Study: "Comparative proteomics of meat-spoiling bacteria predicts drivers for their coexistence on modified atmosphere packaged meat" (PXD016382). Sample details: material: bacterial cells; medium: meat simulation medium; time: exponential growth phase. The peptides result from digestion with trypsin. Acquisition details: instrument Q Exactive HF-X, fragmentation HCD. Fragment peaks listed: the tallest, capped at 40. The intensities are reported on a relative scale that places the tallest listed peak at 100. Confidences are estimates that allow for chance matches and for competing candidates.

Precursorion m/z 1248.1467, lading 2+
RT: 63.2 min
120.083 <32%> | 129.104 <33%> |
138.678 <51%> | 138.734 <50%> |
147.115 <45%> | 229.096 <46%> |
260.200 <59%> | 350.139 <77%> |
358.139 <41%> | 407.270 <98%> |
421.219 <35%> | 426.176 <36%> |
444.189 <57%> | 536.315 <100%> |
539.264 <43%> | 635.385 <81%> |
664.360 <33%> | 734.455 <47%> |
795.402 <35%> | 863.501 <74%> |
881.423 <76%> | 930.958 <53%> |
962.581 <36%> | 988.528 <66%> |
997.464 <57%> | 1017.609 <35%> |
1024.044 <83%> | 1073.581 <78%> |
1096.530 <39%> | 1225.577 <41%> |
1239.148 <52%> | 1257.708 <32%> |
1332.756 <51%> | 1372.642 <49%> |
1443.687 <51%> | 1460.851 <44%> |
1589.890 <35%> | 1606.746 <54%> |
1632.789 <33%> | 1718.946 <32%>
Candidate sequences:
1. FSDVAGAEEEKQELVEVVEFLK - 99%
Monoisotopic mass: 2494.2479 Da | Mass error: +12.4 ppm | Stretches of unproven order: F1-D3, G6-E8, Q12-V15
Explained peaks: [(536.32, "y4"), (407.27, "y3"), (1024.04, "y18^2+"), (635.39, "y5"), (1073.58, "y19^2+"), (350.14, "b3"), (881.42, "b16^2+"), (863.50, "y7"), (988.53, "y17^2+"), (260.20, "y2"), (930.96, "b17^2+"), (1239.15, "prec-H2O^2+"), (1332.76, "y11"), (734.46, "y6"), (147.12, "y1"), (1460.85, "y12"), (1589.89, "y13"), (129.10, "y1-H2O"), (1632.79, "b15"), (1718.95, "y14"), (120.08, "F immonium")]